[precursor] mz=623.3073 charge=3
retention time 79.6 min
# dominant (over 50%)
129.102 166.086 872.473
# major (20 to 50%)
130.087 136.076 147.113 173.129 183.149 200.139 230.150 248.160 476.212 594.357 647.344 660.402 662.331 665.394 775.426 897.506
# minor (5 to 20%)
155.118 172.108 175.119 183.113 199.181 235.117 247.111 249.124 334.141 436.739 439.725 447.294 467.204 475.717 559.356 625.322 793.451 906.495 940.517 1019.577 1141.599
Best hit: VM(ox)FEGFSNFQAFATKK, secure, 98%
Bonds covered: 8 of 15; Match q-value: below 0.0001; Measured neutral mass: 1866.900 Da
Annotation: {"129.10": "y1-18", "130.09": "y1-17", "147.11": "y1", "183.11": "b2-64", "247.11": "b2", "334.14": "int FEG", "447.29": "y4", "594.36": "y5", "665.39": "y6", "793.45": "y7", "940.52": "y8", "1141.60": "y10"}

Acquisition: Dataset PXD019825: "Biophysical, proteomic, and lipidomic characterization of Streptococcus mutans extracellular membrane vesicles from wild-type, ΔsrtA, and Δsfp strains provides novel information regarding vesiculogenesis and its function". The sample derives from Streptococcus mutans serotype C. Sample details: material: cytoplasmic membrane; medium: Terleckyj defined medium; genotype: srtA deletion. The proteins were cleaved with trypsin. Which instrument? Q Exactive HF.